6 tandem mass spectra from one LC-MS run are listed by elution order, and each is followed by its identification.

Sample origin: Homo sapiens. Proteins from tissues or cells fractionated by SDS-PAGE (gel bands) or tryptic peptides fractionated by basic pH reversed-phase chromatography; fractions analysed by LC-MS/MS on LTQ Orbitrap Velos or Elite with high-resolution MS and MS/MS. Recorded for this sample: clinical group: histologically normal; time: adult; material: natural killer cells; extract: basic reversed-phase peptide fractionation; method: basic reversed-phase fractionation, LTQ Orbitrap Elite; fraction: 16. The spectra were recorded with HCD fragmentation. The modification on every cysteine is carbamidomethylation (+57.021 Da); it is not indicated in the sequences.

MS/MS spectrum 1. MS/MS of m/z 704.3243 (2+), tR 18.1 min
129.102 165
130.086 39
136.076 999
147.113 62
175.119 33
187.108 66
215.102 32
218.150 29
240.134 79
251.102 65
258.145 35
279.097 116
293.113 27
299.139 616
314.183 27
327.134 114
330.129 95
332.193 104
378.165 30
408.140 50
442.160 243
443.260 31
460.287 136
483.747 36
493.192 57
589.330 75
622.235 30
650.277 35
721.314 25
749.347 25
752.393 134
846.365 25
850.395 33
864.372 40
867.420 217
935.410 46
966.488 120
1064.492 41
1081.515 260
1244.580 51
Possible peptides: {"YYDVDYEKNAK": 0.99}
Formula: C64H90N14O22
Error: -1.0 ppm
Observed mass: 1406.634 Da
Assignments: 129.102: y1-H2O, 130.086: y1-NH3, 136.076: Y immonium, 147.113: y1, 187.108: internal DV-CO, 215.102: internal DV, 218.150: y2, 240.134: internal EK-H2O, 251.102: internal YD-CO, 258.145: internal EK, 279.097: internal YD, 293.113: internal YE, 299.139: a2, 314.183: y3-H2O, 327.134: b2, 330.129: internal DVD, 332.193: y3, 378.165: internal YDV, 408.140: internal DYE, 442.160: b3, 443.260: y4-NH3, 460.287: y4, 483.747: y8 2+, 493.192: internal YDVD, 589.330: y5, 752.393: y6, 850.395: y7-NH3, 867.420: y7, 966.488: y8, 1064.492: y9-NH3, 1081.515: y9, 1244.580: y10

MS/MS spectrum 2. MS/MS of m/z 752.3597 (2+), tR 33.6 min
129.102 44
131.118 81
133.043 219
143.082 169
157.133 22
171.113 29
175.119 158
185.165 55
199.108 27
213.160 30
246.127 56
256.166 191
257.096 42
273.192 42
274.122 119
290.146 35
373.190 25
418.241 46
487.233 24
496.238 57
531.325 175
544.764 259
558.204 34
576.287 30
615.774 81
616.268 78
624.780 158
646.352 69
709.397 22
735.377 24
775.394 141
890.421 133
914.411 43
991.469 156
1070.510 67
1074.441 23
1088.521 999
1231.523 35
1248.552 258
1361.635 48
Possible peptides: {"(+43.01)-VICPTDEDLKDR": 0.99}
Formula: C61H102N18O24S
Error: +0.9 ppm
Observed mass: 1502.705 Da
Assignments: 133.043: C(cam) immonium, 143.082: b1, 171.113: internal PT-CO, 175.119: y1, 199.108: internal PT, 246.127: internal IC-CO, 256.166: b2, 274.122: internal IC, 290.146: y2, 418.241: y3, 487.233: y8-H2O 2+, 496.238: y8 2+, 531.325: y4, 544.764: y9 2+, 558.204: internal PTDED, 615.774: y10-H2O 2+, 616.268: y10-NH3 2+, 624.780: y10 2+, 646.352: y5, 775.394: y6, 890.421: y7, 991.469: y8, 1070.510: y9-H2O, 1088.521: y9, 1231.523: y10-NH3, 1248.552: y10, 1361.635: y11

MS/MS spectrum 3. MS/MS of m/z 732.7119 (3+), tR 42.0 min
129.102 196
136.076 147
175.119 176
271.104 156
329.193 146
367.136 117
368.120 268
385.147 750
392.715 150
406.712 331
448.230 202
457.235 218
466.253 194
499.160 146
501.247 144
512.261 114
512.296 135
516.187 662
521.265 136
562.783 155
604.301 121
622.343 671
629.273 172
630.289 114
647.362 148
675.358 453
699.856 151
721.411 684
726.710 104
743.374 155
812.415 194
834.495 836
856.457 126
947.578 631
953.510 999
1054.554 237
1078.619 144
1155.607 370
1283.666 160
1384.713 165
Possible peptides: {"(+43.01)-RLQAYHTQTTPLIEYYR": 0.99}
Formula: C99H150N28O29
Error: +0.7 ppm
Observed mass: 2195.114 Da
Assignments: 136.076: Y immonium, 175.119: y1, 406.712: b6 2+, 448.230: b7-H2O 2+, 457.235: b7 2+, 501.247: y3, 512.261: b8-H2O 2+, 512.296: b4, 521.265: b8 2+, 562.783: b9-H2O 2+, 630.289: y4, 647.362: a5, 675.358: b5, 726.710: precursor-H2O 3+, 743.374: y5, 812.415: b6, 856.457: y6, 953.510: y7, 1054.554: y8, 1155.607: y9, 1283.666: y10, 1384.713: y11

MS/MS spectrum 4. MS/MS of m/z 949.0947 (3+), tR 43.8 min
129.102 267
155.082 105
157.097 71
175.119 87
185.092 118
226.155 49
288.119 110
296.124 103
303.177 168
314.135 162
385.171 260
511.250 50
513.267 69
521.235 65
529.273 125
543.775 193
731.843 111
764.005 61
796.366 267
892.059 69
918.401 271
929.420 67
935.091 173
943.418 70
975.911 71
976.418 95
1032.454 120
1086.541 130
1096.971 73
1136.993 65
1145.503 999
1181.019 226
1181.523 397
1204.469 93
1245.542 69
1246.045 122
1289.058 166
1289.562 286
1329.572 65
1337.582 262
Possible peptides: {"(+43.01)-KPSEAPELDEDEGFGDWSQRPEQR": 0.99}
Formula: C120H177N35O46
Error: +1.3 ppm
Observed mass: 2844.262 Da
Assignments: 157.097: internal PS-CO, 175.119: y1, 185.092: internal PS, 288.119: internal SEA, 296.124: internal PSE-H2O, 303.177: y2, 314.135: internal PSE, 385.171: internal PSEA, 529.273: y4, 543.775: y8 2+, 731.843: y12 2+, 796.366: y13 2+, 892.059: y23 3+, 918.401: y15 2+, 943.418: precursor-NH3 3+, 975.911: y16 2+, 976.418: y16 2+ 13C, 1032.454: y17 2+, 1086.541: y8, 1096.971: y18 2+, 1136.993: y19-NH3 2+, 1145.503: y19 2+, 1181.019: y20 2+, 1181.523: y20 2+ 13C, 1245.542: y21 2+, 1246.045: y21 2+ 13C, 1289.058: y22 2+, 1289.562: y22 2+ 13C, 1337.582: y23 2+

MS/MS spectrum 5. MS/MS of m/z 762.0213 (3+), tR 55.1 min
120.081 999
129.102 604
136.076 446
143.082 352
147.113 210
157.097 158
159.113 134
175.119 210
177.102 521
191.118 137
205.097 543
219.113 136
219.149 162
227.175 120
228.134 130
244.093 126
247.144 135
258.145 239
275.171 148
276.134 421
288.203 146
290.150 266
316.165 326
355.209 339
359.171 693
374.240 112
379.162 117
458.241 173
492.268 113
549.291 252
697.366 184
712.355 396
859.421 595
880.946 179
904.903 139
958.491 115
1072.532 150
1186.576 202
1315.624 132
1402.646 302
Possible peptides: {"(+43.01)-VFSVADGYSENNVFYGHHAK": 0.99}
Formula: C103H142N28O32
Error: +3.3 ppm
Observed mass: 2283.042 Da
Assignments: 120.081: F immonium, 129.102: y1-H2O, 136.076: Y immonium, 143.082: b1, 147.113: y1, 219.149: internal VF-CO, 244.093: internal EN, 247.144: internal VF, 258.145: internal SVA, 290.150: b2, 355.209: y3, 359.171: b3-H2O, 458.241: b4-H2O, 492.268: y4, 549.291: y5, 712.355: y6, 859.421: y7, 904.903: y16 2+, 958.491: y8, 1072.532: y9, 1186.576: y10, 1315.624: y11, 1402.646: y12

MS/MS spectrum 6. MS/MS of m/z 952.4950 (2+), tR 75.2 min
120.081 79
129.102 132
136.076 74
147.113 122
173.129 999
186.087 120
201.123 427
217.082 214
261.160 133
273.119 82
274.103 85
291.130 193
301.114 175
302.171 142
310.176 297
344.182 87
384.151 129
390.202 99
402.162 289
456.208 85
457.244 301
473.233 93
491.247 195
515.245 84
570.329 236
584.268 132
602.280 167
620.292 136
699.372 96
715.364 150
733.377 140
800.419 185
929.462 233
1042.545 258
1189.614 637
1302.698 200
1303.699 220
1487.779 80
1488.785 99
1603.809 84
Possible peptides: {"SITDGQIFLETELFYK": 0.99}
Formula: C89H134N18O28
Error: +7.3 ppm
Observed mass: 1902.975 Da
Assignments: 120.081: F immonium, 129.102: y1-H2O, 136.076: Y immonium, 147.113: y1, 173.129: a2, 186.087: internal GQ, 201.123: b2, 217.082: internal TD, 261.160: internal IF, 274.103: internal TDG, 301.114: internal DGQ, 302.171: b3, 310.176: y2, 344.182: internal LET, 390.202: internal FLE, 402.162: internal TDGQ, 456.208: b5-H2O, 457.244: y3, 491.247: internal FLET, 570.329: y4, 584.268: b6-H2O, 602.280: b6, 699.372: y5, 715.364: b7, 800.419: y6, 929.462: y7, 1042.545: y8, 1189.614: y9, 1302.698: y10, 1303.699: y10 13C, 1487.779: y12, 1488.785: y12 13C